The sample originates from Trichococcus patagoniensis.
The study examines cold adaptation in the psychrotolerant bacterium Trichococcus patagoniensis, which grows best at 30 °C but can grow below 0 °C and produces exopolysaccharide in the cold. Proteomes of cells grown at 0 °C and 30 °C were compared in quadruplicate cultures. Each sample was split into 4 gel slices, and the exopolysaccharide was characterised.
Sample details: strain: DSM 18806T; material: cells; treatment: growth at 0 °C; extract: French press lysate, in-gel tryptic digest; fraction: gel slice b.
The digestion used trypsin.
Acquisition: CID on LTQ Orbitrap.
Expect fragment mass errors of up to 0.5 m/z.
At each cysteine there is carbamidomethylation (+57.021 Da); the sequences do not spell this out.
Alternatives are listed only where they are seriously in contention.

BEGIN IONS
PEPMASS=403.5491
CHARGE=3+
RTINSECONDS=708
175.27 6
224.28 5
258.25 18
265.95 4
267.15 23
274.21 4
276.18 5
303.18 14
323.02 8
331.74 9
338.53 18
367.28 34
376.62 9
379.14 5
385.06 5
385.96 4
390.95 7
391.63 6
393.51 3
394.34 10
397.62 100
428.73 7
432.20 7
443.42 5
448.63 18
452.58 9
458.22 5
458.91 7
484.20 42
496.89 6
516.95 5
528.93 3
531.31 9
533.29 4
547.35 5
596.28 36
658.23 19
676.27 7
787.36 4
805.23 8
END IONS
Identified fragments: [(175.27, "y1"), (258.25, "y2-18 or y4-18^2"), (267.15, "y4^2"), (274.21, "b5^2"), (276.18, "y2"), (331.74, "y5^2"), (338.53, "b6^2"), (367.28, "y6^2"), (394.34, "b7-18^2"), (397.62, "parent-18^3"), (448.63, "y7^2"), (484.20, "y8^2"), (533.29, "y4"), (547.35, "b5"), (658.23, "b6-18"), (676.27, "b6"), (787.36, "b7-18"), (805.23, "b7")]
Proposed sequence: QIAYAEEKTR, almost certain
Molecular formula: C52H85N15O18 | Calculated mass: 1207.6197 Da | Matched intensity: 67% | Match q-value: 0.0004 | From protein: Ribonucleoside-triphosphate reductase class III catalytic subunit (C8U37_11194, A0A2T5IJN1) | Residues: 282-291 | Residues the ladder does not order: Q1-I2